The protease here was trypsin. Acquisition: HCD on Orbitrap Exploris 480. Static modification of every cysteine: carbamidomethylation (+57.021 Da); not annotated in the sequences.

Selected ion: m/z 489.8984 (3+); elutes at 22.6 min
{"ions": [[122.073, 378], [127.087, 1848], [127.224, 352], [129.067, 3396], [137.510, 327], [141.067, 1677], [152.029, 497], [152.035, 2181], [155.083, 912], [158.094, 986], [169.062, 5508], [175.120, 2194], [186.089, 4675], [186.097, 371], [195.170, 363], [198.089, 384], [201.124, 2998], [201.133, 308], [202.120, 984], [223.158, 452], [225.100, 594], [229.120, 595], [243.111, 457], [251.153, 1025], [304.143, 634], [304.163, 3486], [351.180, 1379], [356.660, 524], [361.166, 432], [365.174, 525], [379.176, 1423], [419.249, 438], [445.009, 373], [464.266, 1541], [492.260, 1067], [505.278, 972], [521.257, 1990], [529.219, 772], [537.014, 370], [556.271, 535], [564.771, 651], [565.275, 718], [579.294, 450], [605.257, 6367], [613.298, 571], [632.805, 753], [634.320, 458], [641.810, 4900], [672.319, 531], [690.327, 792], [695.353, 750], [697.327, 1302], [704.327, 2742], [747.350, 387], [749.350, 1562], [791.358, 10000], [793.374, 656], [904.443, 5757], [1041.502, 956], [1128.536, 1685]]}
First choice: GQGPSHLSVDGEER
Certainty: near certain
Other candidates: none
Modifications: none | Chemical formula: C59H94N20O24 | Calculated mass: 1466.6750 Da | Precursor mass error: -1.1 ppm | Intensity explained: 71% | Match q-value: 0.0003 | Measured neutral mass: 1466.673 Da | Specificity: one end was not made by the enzyme
Identified fragments: int GP-CO at 127.09; int GP at 155.08; a2 at 158.09; b2-NH3 at 169.06; y1 at 175.12; b2 at 186.09; int LS at 201.12; int HL-CO at 223.16; b3-H2O at 225.10; b3 at 243.11; int HL at 251.15; y2 at 304.16; int GPSH at 379.18; y9 2+ at 521.26; y10 2+ at 564.77; y10 2+ iso1 at 565.28; y5 at 605.26; y11 2+ at 613.30; y12-H2O 2+ at 632.81; y12 2+ at 641.81; y13-NH3 2+ at 697.33; y6 at 704.33; b8-NH3 at 747.35; y7 at 791.36; y8 at 904.44; y9 at 1041.50; y10 at 1128.54